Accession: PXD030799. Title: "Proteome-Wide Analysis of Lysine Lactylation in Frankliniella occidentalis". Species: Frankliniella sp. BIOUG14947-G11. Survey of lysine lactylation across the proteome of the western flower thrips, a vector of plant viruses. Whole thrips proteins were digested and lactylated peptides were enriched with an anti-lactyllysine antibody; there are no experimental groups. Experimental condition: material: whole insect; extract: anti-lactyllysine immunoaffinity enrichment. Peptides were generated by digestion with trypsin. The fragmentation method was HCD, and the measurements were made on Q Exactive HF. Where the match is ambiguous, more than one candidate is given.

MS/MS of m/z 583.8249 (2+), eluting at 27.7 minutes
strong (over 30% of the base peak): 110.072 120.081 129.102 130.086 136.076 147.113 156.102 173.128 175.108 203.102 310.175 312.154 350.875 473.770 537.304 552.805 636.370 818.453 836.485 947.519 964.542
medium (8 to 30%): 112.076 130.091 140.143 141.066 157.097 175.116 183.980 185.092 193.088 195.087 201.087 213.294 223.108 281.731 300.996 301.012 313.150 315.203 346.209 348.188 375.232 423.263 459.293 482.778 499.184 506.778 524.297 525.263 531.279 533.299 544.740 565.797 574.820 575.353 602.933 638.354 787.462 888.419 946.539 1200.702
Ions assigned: {"y1-H2O+": 129.102, "y1-NH3+": 130.086, "Imm-Y": 136.076, "y1+": 147.113, "a2+": 175.108, "b2-H2O+": 185.092, "b2+": 203.102, "y2+": 310.175, "b3-H2O+": 313.150, "y3+": 423.263, "y7++": 482.778, "y8-H2O++": 524.297, "b4+": 531.279, "y8++": 533.299, "y4+": 537.304, "prec-H2O++": 574.820, "y5+": 636.370, "y6+": 836.485, "y7-NH3+": 947.519, "y7+": 964.542}
ID: TTQK[Lactyl]VNIYK - good
Formula: C52H87N13O17
Share of listed intensity explained: 52%
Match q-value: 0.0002